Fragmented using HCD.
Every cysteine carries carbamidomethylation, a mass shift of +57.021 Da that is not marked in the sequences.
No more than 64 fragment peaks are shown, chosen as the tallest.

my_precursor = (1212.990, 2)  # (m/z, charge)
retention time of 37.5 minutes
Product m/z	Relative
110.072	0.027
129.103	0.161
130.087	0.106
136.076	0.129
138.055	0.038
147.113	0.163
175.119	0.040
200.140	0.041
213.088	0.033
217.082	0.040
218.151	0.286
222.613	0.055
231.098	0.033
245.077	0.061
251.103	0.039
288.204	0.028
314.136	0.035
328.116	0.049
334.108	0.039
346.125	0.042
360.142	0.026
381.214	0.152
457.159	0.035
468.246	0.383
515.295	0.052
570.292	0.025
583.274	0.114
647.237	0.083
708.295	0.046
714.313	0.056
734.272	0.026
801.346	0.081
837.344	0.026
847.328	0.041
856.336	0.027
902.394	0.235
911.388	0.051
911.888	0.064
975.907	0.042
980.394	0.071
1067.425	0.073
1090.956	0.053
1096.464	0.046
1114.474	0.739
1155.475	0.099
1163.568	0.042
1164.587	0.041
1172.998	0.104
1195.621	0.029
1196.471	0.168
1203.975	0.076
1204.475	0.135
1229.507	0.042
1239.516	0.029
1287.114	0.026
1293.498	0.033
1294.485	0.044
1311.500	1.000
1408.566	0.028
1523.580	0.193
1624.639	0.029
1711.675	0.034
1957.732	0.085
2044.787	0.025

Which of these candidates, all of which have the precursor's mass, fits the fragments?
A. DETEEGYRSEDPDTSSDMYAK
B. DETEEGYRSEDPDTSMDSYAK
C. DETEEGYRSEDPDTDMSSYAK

DETEEGYRSEDPDTSMDSYAK, labeled B. Matched b and y fragment ions: 24 for A, 26 for B and 23 for C.

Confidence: 99%
Explained peaks: 129.10 y1-18, 130.09 y1-17, 136.08 Y immonium, 147.11 y1, 200.14 y2-18, 213.09 internal DP, 217.08 a2, 218.15 y2, 231.10 internal ET, 245.08 b2, 251.10 internal SY, 314.14 internal PDT, 328.12 b3-18, 334.11 internal SMD, 346.13 b3, 360.14 internal ETE, 381.21 y3, 457.16 b4-18, 468.25 y4, 583.27 y5, 647.24 internal PDTSMD, 714.31 y6, 801.35 y7, 847.33 b15-18^2, 856.34 b15^2, 902.39 y8, 911.39 y16^2, 911.89 y16^2 M+1, 975.91 y17^2, 980.39 b8, 1067.43 b9, 1090.96 y19^2, 1096.46 y10-18, 1114.47 y10, 1155.48 y20^2, 1196.47 b10, 1203.98 precursor-18^2, 1204.48 precursor-17^2, 1229.51 y11, 1293.50 b11-18, 1294.49 b11-17, 1311.50 b11, 1408.57 b12, 1523.58 b13, 1624.64 b14, 1711.68 b15, 1957.73 b17